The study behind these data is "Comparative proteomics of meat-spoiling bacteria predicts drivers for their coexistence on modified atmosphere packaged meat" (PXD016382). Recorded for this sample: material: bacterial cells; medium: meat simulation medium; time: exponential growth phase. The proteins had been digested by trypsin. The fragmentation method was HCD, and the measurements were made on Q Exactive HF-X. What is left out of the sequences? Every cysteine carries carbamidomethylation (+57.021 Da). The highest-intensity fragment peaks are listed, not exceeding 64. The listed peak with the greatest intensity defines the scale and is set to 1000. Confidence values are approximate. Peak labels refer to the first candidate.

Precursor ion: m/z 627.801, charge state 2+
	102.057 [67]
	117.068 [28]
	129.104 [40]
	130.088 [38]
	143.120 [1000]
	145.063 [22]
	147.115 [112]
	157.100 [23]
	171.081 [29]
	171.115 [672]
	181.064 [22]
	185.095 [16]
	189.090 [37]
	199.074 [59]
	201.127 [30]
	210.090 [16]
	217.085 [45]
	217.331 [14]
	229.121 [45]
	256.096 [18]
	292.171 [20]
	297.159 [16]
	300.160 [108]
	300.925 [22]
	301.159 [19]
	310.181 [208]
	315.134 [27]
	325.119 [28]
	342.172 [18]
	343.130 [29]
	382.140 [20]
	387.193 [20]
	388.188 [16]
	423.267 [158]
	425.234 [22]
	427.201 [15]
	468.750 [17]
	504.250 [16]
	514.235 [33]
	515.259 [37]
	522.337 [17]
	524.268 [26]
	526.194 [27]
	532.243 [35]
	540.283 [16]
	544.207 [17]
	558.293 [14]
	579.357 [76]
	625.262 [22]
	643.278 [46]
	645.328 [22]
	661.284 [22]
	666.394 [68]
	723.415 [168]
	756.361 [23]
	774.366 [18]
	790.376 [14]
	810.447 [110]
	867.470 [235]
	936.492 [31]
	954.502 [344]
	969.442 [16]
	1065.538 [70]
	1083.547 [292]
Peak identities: 147.115 y1+ | 969.442 y9+ | 185.095 b2+ | 130.088 y1-NH3+ | 157.100 a2+
Sequence: SPTSDGTLM(ox)AMK (55%); or SPTSDGTLMAM(ox)K (35%)
Neutral mass: 1253.587 Da